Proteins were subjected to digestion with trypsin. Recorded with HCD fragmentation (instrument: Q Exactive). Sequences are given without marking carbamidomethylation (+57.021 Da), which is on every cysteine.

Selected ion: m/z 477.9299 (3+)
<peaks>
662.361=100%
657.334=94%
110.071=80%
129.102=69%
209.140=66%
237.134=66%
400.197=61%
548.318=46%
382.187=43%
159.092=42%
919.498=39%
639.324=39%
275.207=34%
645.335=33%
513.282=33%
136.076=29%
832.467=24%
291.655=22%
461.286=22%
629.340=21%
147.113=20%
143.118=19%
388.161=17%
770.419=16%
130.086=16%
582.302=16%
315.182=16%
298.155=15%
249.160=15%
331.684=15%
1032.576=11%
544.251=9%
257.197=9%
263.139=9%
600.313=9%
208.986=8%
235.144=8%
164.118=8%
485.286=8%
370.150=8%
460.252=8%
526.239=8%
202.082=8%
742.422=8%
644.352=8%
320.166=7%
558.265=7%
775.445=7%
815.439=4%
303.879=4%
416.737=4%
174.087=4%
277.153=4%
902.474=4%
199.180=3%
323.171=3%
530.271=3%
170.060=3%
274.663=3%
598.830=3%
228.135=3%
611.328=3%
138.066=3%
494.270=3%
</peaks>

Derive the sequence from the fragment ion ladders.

The uncharged mass of the precursor at m/z 477.9299 (3+) is 1430.768 Da.

From a start of water plus a proton (19.018), the y ions read from the C-terminal end:
y1 147.113: +128.095 = K
y2 275.207: +128.094 = K
y3 461.286: +186.079 = W
y4 548.318: +87.032 = S
y5 662.361: +114.043 = N
y6 775.445: +113.084 = L/I
y7 832.467: +57.022 = G
y8 919.498: +87.031 = S
y9 1032.576: +113.078 = L/I
Last y ion to whole peptide (MH+): 399.20 = residues not identified by this step

b ladder from the N-terminus, baseline proton = 1.007:
b2 237.134: +236.127 = a gap that fits H + V (order open)
b3 400.197: +163.063 = Y
b4 513.282: +113.085 = L/I
b5 600.313: +87.031 = S
b6 657.334: +57.021 = G
b7 770.419: +113.085 = L/I

These singly charged ions give only part of the sequence: <gap 236.127>YLSGLNSWKK. Each L may be isoleucine.

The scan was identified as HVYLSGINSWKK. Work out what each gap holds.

HV accounts for the 236.127 gap (calc. 236.127).
Total: 1430.767 Da calculated, 1430.768 Da from the precursor.

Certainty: firm
Explained peaks: 110.071: immonium H | 129.102: y1-H2O+ | 130.086: y1-NH3+ | 136.076: immonium Y | 147.113: y1+ | 159.092: immonium W | 174.087: internal NS-CO | 202.082: internal NS | 209.140: a2+ | 228.135: internal IN | 235.144: internal VY-CO | 237.134: b2+ | 249.160: internal YL-CO | 257.197: y2-H2O+ | 263.139: internal VY | 274.663: y4++ | 275.207: y2+ | 277.153: internal YL | 291.655: b5-H2O++ | 315.182: internal WK | 320.166: b6-H2O++ | 323.171: y5-NH3++ | 331.684: y5++ | 370.150: internal NSW-H2O | 382.187: b3-H2O+ | 388.161: internal NSW | 400.197: b3+ | 416.737: y7++ | 460.252: y8++ | 461.286: y3+ | 485.286: a4+ | 513.282: b4+ | 548.318: y4+ | 582.302: b5-H2O+ | 600.313: b5+ | 629.340: a6+ | 639.324: b6-H2O+ | 644.352: y5-H2O+ | 645.335: y5-NH3+ | 657.334: b6+ | 662.361: y5+ | 742.422: a7+ | 770.419: b7+ | 775.445: y6+ | 815.439: y7-NH3+ | 832.467: y7+ | 902.474: y8-NH3+ | 919.498: y8+ | 1032.576: y9+